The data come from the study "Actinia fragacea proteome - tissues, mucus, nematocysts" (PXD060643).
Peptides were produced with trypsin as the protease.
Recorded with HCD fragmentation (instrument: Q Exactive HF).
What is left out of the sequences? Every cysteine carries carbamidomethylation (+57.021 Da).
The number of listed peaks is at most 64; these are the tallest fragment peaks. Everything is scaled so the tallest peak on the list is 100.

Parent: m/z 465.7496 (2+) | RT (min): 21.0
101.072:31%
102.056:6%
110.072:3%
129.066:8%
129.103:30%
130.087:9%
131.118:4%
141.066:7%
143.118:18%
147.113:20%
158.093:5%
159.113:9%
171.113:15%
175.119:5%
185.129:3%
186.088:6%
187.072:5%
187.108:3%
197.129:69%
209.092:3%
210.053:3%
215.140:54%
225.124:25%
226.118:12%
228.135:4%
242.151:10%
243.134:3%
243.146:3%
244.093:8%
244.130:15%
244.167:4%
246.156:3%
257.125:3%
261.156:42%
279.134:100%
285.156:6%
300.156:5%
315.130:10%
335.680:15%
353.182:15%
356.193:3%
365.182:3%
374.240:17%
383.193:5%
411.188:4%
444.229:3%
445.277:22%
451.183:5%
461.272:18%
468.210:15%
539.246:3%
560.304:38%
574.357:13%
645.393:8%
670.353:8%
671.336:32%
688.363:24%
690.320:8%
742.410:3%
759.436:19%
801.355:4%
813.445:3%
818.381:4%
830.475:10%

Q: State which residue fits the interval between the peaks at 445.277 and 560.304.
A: The residue matching the gap of 115.027 is aspartate (D), residue mass 115.027.

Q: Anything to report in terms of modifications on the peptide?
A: The answer is no.

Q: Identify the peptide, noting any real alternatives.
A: ELQDALNK
Estimated confidence: confident, 99%

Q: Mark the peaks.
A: 147.113 y(1) +K, 261.156 y(2) +N, 374.240 y(3) +L, 445.277 y(4) +A, 560.304 y(5) +D, 688.363 y(6) +Q, 243.134 b(2) +EL, 129.103 y(1)-H2O, 130.087 y(1)-NH3, 243.146 y(2)-H2O, 244.130 y(2)-NH3, 671.336 y(6)-NH3, 335.680 y(6)-H2O^2, 225.124 b(2)-H2O, 353.182 b(3)-H2O, 468.210 b(4)-H2O, 539.246 b(5)-H2O, 102.056 a(1), 215.140 a(2), 185.129 internal AL, 187.072 internal DA, 228.135 internal LN, 242.151 internal LQ, 244.093 internal QD, 300.156 internal DAL, 315.130 internal QDA, 101.072 Imm-Q
Another precursor seems to contribute: VANALGGSIK/2 at m/z 465.28, with 171.113 b(2), 285.156 b(3), 356.193 b(4), 461.272 y(5), 574.357 y(6), 645.393 y(7), 670.353 b(8), 759.436 y(8), 830.475 y(9)